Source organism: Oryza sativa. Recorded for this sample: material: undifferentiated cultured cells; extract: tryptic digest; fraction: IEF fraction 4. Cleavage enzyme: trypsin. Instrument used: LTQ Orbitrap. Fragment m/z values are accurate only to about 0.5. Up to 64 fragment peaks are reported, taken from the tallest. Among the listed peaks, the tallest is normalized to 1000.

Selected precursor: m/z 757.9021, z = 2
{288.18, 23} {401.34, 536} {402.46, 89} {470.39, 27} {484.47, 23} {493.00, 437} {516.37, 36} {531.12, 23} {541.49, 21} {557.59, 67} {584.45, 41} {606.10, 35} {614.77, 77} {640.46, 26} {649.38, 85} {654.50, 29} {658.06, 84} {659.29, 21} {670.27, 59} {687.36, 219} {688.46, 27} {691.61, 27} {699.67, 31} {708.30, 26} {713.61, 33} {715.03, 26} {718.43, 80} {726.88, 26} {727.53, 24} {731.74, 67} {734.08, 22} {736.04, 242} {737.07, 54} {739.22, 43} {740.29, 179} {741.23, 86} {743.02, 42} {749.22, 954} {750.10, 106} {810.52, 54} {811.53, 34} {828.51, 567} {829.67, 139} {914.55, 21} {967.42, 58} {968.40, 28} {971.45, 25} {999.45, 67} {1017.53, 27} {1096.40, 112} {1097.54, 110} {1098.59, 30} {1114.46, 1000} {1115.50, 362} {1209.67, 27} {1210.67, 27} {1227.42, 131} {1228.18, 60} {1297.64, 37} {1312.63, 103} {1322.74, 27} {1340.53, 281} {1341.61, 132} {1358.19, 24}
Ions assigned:
y3 +IIR: 401.34
y4 +D: 516.37
y7 +PSQ: 828.51
y8++ +R: 493.00
y11++ +SNE: 658.06
b5: 531.12
b6 +R: 687.36
b9 +PSQ: 999.45
b10 +D: 1114.46
b12 +II: 1340.53
y7-H2O: 810.52
y11-NH3: 1297.64
b6-NH3: 670.27
b10-H2O: 1096.40
b12-H2O: 1322.74
a9: 971.45
a12: 1312.63
b11 or y10: 1227.42
parent-H2O++: 749.22
y3 isotope: 402.46
b6 isotope: 688.46
y7 isotope: 829.67
b10 isotope: 1115.50
b12 isotope: 1341.61
Suggested sequence: VTSNERPSQDIIR - 99%
PTMs: none
Formula: C62H107N21O23
Precursor error: +3.2 ppm
Explained intensity: 73%
Bond coverage: 6 of 12
Source protein: Os02g0198600 protein (Os02g0198600, Q6H734)
Taxon: Oryza sativa
Stretches of unproven order: V1-T2, S3-E5, P7-Q9